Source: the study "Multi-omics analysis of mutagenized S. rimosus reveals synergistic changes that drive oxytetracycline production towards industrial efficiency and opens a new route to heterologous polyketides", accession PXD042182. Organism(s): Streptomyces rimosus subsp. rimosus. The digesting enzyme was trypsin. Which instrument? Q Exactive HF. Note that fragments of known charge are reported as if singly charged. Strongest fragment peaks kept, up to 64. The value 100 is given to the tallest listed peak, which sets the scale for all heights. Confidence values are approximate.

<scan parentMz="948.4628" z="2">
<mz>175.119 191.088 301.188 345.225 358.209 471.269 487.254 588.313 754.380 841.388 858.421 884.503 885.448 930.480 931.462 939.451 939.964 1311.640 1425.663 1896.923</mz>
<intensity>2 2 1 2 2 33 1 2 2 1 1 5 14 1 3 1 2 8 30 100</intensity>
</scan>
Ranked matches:
* ATPVTDSGEAGRPADPAAGR (prob. 0.60)
Neutral mass: 1894.911 Da
What each peak is: 175.119 is y(1), 471.269 is y(5), 754.380 is y(8), 1311.640 is y(14), 1425.663 is b(15), 939.451 is precursor-H2O++